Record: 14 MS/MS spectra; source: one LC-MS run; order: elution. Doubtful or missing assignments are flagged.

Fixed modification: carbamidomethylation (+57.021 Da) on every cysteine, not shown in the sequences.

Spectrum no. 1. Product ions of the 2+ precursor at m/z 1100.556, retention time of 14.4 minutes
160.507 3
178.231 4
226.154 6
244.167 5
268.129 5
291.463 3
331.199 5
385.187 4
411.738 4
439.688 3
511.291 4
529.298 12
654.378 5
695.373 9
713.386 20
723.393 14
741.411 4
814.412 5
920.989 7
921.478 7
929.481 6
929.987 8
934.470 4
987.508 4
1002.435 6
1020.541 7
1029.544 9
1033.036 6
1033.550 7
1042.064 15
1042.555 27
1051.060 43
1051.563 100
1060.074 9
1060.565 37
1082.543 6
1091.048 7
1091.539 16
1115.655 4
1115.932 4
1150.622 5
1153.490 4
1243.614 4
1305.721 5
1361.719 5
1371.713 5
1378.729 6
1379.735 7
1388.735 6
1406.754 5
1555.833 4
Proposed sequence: AQGQIRSPTKTHT(+79.97)PSPTSPK picked at isotope +1
Assignment confidence: low, 55%
Also possible: AQGQIRSPTKTHTPS(+79.97)PTSPK picked at isotope +1 [very low, 25%]; AQGQIRS(+79.97)PTKTHTPSPTSPK picked at isotope +1 [very low, 10%]
Localization is not certain.
Protein match: Adenylyl cyclase-associated protein 2 (Cap2, Q9CYT6)
Annotation (best match): y2 244.167, y3 331.199, y5 529.298, y7 713.386, b4 385.187, b6 654.378, b7 741.411, b12 1305.721, y2-H2O 226.154, y5-H2O 511.291, y7-H2O 695.373, b7-H2O 723.393, b9-H2O 921.478, b11-H2O 1150.622, b13-H3PO4 1388.735, b18-H3PO4^2 929.481, parent-H3PO4^2 1051.060, parent-H2O^2 1091.048, parent-NH3^2 1091.539, b18-H3PO4^2 isotope 929.987, parent-H3PO4^2 isotope 1051.563

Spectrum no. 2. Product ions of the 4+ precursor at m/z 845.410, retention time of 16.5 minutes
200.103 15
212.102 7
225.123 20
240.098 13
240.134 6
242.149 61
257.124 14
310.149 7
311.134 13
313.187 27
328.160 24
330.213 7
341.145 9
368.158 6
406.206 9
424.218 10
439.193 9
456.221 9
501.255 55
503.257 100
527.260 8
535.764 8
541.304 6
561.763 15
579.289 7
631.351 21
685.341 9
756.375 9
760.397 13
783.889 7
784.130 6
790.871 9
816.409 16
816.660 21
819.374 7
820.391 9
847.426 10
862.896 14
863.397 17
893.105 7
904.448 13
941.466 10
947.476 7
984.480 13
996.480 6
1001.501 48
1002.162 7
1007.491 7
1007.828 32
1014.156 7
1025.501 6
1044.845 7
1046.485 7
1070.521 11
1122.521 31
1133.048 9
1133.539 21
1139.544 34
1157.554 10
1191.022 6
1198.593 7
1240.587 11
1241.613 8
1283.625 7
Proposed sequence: IQAQQQATKPSKEVSGPNETSS(+79.97)PGSEKPSGSR picked at isotope +1
Assignment confidence: fairly high, 90%
Molecular formula: C135H226N43O56P | Protein match: SRC kinase signaling inhibitor 1 (Srcin1, Q9QWI6)
Annotation: y4 406.206, y5 503.257, y6 631.351, y7 760.397, y8 847.426, y8^2 424.218, y9 904.448, y10 1001.501, y10^2 501.255, y23^2 1191.022, b2 242.149, b3 313.187, y10-NH3 984.480, y11-H3PO4 1070.521, y11-H3PO4^2 535.764, y12-H3PO4 1157.554, b2-NH3 225.123, internal QA 200.103, internal PN 212.102, internal QQ 257.124, internal QAQ 328.160, internal PNE 341.145, internal QAQQ 456.221

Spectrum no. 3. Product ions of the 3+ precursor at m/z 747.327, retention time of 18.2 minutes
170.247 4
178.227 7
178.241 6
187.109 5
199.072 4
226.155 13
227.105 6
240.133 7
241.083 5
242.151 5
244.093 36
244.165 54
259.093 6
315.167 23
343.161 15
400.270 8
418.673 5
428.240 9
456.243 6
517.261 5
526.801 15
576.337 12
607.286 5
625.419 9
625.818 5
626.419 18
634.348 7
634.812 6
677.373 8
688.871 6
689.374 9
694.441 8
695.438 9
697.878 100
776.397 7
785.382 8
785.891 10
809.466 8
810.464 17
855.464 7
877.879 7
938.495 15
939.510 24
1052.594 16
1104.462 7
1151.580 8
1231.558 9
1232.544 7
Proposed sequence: AT(+79.97)TDN(+0.98)SPSSKAEDGPAKEEPK
Assignment confidence: very low, 20%
Also possible: ATTDNS(+79.97)PSSKAEDGPAKEEPK picked at isotope +1 [very low, 10%]
Annotation (best match): y2 244.165, y3^2 187.109, y8 855.464, y8^2 428.240, y15^2 785.382, y2-H2O 226.155, y15-H2O^2 776.397

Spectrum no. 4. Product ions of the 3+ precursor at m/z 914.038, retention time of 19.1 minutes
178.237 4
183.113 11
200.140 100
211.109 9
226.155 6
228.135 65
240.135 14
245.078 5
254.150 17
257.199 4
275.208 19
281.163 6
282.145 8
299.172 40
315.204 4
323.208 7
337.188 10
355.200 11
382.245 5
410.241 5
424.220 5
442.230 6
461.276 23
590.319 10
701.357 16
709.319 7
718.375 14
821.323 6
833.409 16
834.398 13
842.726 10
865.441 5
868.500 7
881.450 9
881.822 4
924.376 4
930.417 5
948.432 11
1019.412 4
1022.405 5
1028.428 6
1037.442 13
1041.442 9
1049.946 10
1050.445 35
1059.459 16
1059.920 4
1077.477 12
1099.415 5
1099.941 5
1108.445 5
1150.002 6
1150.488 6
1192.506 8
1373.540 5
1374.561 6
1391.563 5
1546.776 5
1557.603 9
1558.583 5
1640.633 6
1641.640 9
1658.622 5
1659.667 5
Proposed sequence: NLAKPGVTSTS(+79.97)DS(+79.97)EDEDDQEGEKK picked at isotope +1
Assignment confidence: very low, 20%
Also possible: NLAKPGVTST(+79.97)S(+79.97)DSEDEDDQEGEKK picked at isotope +1 [very low, 15%]; NLAKPGVTST(+79.97)SDS(+79.97)EDEDDQEGEKK picked at isotope +1 [very low, 10%]; NLAKPGVT(+79.97)S(+79.97)TSDSEDEDDQEGEKK picked at isotope +1 [very low, 10%]
Localization is not certain.
Annotation (best match): y2 275.208, y4 461.276, y5 590.319, y6 718.375, y7 833.409, y8 948.432, y9 1077.477, y10 1192.506, b2 228.135, b3 299.172, b9 868.500, y2-H2O 257.199, y6-NH3 701.357, y8-H2O 930.417, y9-H2O 1059.459, y19-H2O^2 1099.415, b2-NH3 211.109, b3-H2O 281.163, b3-NH3 282.145, b4-NH3 410.241, b5-NH3^2 254.150, a2 200.140, internal KP 226.155, internal ED 245.078, internal PGVT 355.200, internal KPGV 382.245, internal PGVTS 442.230

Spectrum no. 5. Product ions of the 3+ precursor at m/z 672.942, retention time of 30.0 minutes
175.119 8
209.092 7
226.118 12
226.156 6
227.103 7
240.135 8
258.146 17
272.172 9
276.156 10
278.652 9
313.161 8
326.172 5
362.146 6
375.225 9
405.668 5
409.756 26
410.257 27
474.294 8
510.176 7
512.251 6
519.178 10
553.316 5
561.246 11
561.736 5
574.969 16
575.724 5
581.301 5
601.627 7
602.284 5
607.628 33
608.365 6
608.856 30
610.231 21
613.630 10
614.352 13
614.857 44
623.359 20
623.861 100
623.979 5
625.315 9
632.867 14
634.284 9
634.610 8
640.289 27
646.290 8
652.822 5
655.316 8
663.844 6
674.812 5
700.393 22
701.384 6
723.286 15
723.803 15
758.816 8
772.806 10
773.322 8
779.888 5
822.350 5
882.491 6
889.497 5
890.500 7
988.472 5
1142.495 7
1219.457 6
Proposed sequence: SS(+79.97)RRSSS(+79.97)ELS(+79.97)PEVVEK
Assignment confidence: very low, 20%
Also possible: SSRRS(+79.97)SS(+79.97)ELS(+79.97)PEVVEK [very low, 15%]; S(+79.97)SRRSSS(+79.97)ELS(+79.97)PEVVEK [very low, 15%]; SSRRS(+79.97)S(+79.97)SELS(+79.97)PEVVEK [very low, 10%]
Localization is not certain.
Annotation (best match): y2 276.156, y3 375.225, y4 474.294, y6 700.393, b8^2 519.178, b9^2 575.724, y2-H2O 258.146, y8-H3PO4 882.491, b3-H3PO4 313.161, b5-H3PO4^2 278.652, b7-H3PO4^2 405.668, b8-H2O^2 510.176, b10-H3PO4 1219.457, b10-H3PO4^2 610.231, b13-H3PO4^2 772.806, b14-H3PO4^2 822.350, parent-H3PO4^3 640.289, internal PEV 326.172

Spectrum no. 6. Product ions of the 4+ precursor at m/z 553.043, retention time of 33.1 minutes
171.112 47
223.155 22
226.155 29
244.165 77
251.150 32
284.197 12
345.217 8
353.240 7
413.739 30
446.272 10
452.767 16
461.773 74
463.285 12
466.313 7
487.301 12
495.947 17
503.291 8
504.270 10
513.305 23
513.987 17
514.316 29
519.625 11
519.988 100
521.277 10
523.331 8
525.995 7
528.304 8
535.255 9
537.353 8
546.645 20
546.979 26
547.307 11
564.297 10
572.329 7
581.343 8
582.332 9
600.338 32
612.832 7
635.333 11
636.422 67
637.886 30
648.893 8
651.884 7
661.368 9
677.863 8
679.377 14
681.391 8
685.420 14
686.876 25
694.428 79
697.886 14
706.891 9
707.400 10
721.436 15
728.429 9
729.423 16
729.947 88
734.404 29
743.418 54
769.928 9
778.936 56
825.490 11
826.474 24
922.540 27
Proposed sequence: unknown

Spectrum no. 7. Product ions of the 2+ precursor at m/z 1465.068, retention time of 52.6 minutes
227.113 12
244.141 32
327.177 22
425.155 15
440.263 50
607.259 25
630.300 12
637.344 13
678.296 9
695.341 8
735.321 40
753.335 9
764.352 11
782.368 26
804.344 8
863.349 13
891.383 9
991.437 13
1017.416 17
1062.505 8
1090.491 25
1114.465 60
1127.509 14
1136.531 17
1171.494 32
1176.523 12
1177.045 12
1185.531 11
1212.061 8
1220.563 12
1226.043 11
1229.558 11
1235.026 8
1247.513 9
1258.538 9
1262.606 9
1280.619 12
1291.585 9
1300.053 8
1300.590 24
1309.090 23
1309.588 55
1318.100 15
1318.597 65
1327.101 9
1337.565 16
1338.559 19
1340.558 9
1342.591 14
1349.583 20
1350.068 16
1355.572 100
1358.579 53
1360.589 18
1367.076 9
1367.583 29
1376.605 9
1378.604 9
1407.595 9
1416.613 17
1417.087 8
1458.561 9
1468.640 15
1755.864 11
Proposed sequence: no reliable match

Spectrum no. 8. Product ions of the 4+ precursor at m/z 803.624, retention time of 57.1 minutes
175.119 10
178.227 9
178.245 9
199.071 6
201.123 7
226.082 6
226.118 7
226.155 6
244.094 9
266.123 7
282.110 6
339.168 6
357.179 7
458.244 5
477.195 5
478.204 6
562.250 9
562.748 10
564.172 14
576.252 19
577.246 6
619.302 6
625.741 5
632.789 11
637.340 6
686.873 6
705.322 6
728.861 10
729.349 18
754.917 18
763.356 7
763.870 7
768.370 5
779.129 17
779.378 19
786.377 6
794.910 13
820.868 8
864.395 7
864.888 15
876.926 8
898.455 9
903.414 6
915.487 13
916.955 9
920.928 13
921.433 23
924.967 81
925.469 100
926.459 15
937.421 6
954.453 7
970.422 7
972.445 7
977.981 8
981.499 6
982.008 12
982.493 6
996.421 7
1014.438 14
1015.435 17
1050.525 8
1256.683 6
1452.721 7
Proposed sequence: HQETYGS(+79.97)TQHLPYSEVVTSAPGTMTRPR picked at isotope +1
Assignment confidence: very low, 35%
Also possible: HQET(+79.97)YGSTQHLPYSEVVTSAPGTMTRPR picked at isotope +1 [very low, 30%]; HQETYGST(+79.97)QHLPYSEVVTSAPGTMTRPR picked at isotope +1 [very low, 25%]
Localization is not certain.
Annotation (best match): y1 175.119, y8 915.487, y8^2 458.244, y12^2 637.340, y13^2 686.873, y15^2 794.910, y17^2 924.967, y18^2 981.499, b2 266.123, y8-NH3 898.455, b4-H2O 478.204, b9-H3PO4 1014.438, b10-H3PO4^2 576.252, b11-H3PO4^2 632.789, internal APG 226.118, internal TSAP 357.179, internal PYSE 477.195, y17^2 isotope 925.469, y18^2 isotope 982.008, b9-H3PO4 isotope 1015.435

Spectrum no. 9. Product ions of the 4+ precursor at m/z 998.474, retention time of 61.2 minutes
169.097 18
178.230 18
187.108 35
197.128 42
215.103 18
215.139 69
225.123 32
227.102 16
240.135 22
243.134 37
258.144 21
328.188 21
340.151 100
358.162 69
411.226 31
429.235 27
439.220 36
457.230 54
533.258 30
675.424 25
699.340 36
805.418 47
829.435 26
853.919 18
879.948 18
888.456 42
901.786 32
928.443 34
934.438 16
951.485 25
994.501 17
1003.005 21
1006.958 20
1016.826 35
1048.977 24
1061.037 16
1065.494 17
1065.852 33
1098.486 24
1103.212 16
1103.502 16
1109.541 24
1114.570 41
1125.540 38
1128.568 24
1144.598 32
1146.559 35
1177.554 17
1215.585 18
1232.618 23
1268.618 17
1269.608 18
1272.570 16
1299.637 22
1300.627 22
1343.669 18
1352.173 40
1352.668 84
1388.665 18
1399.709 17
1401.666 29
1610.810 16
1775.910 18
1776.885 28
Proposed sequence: EIDVLEFGESAPAASKENSAAPS(+79.97)PGRPQSASPAKEEQK picked at isotope +1
Assignment confidence: low, 60%
Annotation: y4 533.258, y7 829.435, y12 1299.637, y15^2 805.418, b2 243.134, b3 358.162, b4 457.230, y2-NH3 258.144, y17-H3PO4 1775.910, y17-H3PO4^2 888.456, y17-H2O^2 928.443, y20-H3PO4^2 1003.005, y24-NH3^2 1272.570, b2-H2O 225.123, b3-H2O 340.151, b4-H2O 439.220, b12-H2O 1269.608, a2 215.139, a4 429.235, internal APA 240.135, internal IDV 328.188

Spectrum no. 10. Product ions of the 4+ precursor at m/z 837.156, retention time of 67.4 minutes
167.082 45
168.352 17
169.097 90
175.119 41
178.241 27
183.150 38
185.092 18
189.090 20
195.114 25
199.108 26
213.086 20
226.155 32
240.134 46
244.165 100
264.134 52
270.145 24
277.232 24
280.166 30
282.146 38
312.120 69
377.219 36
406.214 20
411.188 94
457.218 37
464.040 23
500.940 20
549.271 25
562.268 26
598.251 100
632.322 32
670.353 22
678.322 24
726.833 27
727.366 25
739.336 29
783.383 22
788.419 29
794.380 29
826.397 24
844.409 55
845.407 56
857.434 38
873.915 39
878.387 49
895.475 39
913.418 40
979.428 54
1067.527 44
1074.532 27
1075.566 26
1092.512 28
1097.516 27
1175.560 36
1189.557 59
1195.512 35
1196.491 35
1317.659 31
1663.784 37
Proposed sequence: TPASSSETARPSNS(+79.97)PPLPPSLPLTGTAEEESR picked at isotope +2
Assignment confidence: very low, 25%
Also possible: TPAS(+79.97)SSETARPSNSPPLPPSLPLTGTAEEESR picked at isotope +2 [very low, 15%]; TPASSS(+79.97)ETARPSNSPPLPPSLPLTGTAEEESR picked at isotope +2 [very low, 15%]; TPASS(+79.97)SETARPSNSPPLPPSLPLTGTAEEESR picked at isotope +2 [very low, 15%]
Localization is not certain.
Annotation (best match): y1 175.119, y7^2 411.188, y8 878.387, y9 979.428, y10 1092.512, y11 1189.557, b2 199.108, b3 270.145, y15-H2O^2 783.383, b11-H2O 1067.527, b14-H3PO4^2 678.322, b15-H3PO4^2 726.833, internal PPS-H2O 264.134, internal PPS 282.146

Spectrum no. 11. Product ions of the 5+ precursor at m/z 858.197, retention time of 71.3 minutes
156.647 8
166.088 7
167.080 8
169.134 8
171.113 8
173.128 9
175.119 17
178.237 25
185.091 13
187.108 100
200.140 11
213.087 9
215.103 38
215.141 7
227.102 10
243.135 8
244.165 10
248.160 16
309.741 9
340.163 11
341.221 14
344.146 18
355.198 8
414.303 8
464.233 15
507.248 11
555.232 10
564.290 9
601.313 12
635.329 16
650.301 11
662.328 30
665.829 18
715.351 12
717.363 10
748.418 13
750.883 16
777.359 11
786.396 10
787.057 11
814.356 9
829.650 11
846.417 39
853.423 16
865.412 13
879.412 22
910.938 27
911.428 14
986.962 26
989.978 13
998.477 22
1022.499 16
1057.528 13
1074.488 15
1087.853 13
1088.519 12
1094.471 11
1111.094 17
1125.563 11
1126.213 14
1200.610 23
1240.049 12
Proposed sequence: DVEMGNSVIEENEMKKPY(+79.97)QLIAQDNEPEKPVADSETK picked at isotope +2
Assignment confidence: very low, 25%
Also possible: DVEMGNS(+79.97)VIEENEMKKPYQLIAQDNEPEKPVADSETK picked at isotope +2 [very low, 20%]; DVEMGNSVIEEN(+0.98)EMKKPY(+79.97)QLIAQDNEPEKPVADSETK picked at isotope +1 [very low, 20%]; DVEMGN(+0.98)SVIEENEMKKPY(+79.97)QLIAQDNEPEKPVADSETK picked at isotope +1 [very low, 15%]
Annotation (best match): y2 248.160, y4 464.233, y6 650.301, y8 846.417, y11 1200.610, y16^2 879.412, b2 215.103, b3 344.146, a2 187.108, internal PEK 355.198

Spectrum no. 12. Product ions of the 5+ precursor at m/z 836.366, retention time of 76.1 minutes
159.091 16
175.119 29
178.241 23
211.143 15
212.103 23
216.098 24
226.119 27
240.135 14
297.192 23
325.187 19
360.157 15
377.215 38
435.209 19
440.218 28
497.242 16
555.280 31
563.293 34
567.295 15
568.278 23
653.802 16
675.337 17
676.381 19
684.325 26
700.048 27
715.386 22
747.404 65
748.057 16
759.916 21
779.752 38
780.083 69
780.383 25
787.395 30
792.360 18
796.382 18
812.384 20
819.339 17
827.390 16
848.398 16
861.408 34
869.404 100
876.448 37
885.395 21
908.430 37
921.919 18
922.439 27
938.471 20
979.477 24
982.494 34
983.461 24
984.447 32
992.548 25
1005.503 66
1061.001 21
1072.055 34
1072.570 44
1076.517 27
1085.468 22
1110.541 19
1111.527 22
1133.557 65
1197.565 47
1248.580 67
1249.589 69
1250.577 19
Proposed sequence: S(+79.97)ASQDRLEDVTTHHPWPCSTS(+79.97)QDALSQLGQEGWHR picked at isotope +1
Assignment confidence: very low, 15%
Also possible: S(+79.97)ASQDRLEDVTTHHPWPCS(+79.97)TSQDALSQLGQEGWHR picked at isotope +1 [very low, 15%]; S(+79.97)ASQDRLEDVTTHHPWPCST(+79.97)SQDALSQLGQEGWHR picked at isotope +1 [very low, 10%]; S(+79.97)ASQDRLEDVT(+79.97)THHPWPCSTSQDALSQLGQEGWHR picked at isotope +1 [very low, 10%]
Localization is not certain.
Annotation (best match): y1 175.119, y4 555.280, y5 684.325, y6 812.384, y7 869.404, y7^2 435.209, y8 982.494, y9 1110.541, y10 1197.565, b9-H3PO4 984.447, b16-H3PO4^2 921.919, imm. W 159.091

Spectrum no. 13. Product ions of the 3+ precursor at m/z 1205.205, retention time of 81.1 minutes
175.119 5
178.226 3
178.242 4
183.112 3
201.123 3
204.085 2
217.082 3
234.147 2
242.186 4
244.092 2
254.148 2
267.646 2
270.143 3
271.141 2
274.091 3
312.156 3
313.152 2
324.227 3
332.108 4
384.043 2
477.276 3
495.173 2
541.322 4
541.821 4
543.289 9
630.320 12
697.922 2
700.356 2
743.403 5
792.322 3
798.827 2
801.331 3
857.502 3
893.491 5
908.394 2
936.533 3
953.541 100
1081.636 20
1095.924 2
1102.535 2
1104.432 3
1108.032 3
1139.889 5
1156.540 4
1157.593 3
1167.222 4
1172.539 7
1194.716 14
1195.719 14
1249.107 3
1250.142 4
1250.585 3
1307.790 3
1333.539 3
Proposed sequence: ISENYS(+79.97)DKSDVENADES(+79.97)SSSILKPLISPAAER picked at isotope +2
Assignment confidence: very low, 10%
Also possible: ISENYS(+79.97)DKSDVENADESSS(+79.97)SILKPLISPAAER picked at isotope +2 [very low, 10%]; ISENYS(+79.97)DKSDVENADESS(+79.97)SSILKPLISPAAER picked at isotope +2 [very low, 10%]; ISENY(+79.97)SDKSDVEN(+0.98)ADES(+79.97)SSSILKPLISPAAER picked at isotope +1 [very low, 5%]
Annotation (best match): y1 175.119, y5 543.289, y6 630.320, y7 743.403, y9 953.541, y9^2 477.276, y10 1081.636, y10^2 541.322, y11 1194.716, y13^2 697.922, b2 201.123, b9 1104.432, b2-H2O 183.112, b3-H2O 312.156, internal SE 217.082, internal LK 242.186, internal EN 244.092, internal PLI 324.227, y10^2 isotope 541.821, y11 isotope 1195.719

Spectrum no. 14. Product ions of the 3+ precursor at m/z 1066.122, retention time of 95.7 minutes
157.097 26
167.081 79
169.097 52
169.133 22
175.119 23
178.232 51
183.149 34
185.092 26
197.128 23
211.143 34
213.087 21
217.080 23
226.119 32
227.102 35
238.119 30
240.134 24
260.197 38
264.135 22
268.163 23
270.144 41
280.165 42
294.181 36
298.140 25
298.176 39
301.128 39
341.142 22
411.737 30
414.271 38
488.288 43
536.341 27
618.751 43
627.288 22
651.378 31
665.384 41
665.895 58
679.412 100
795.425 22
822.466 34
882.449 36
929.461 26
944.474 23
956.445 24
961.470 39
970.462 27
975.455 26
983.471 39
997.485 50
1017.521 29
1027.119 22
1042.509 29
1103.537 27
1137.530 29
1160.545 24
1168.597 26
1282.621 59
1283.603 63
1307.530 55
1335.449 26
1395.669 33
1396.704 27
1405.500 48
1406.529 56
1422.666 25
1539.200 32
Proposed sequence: HYTVGS(+79.97)YDS(+79.97)FDAPSLIDGIDSGSDYIIK picked at isotope +1
Assignment confidence: very low, 30%
Also possible: HYT(+79.97)VGSYDS(+79.97)FDAPSLIDGIDSGSDYIIK picked at isotope +1 [very low, 20%]; HYT(+79.97)VGSY(+79.97)DSFDAPSLIDGIDSGSDYIIK picked at isotope +1 [very low, 15%]; HYTVGS(+79.97)Y(+79.97)DSFDAPSLIDGIDSGSDYIIK picked at isotope +1 [very low, 10%]
Localization is not certain.
Annotation (best match): y2 260.197, y4 536.341, y5 651.378, y7 795.425, y8 882.449, y9 997.485, y12 1282.621, b2 301.128, b6-H3PO4 627.288, b12-H3PO4 1405.500

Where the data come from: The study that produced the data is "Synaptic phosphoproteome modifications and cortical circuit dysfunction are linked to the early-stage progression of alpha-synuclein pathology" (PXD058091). The sample was taken from Mus musculus. Experimental condition: strain: C57; material: sensorimotor cortex homogenate; treatment: monomeric alpha-synuclein (control); time: 3 months post-injection; extract: phosphopeptide enrichment (PolyMAC). The proteins underwent trypsin digestion. Data were collected with HCD fragmentation on Orbitrap Fusion Lumos.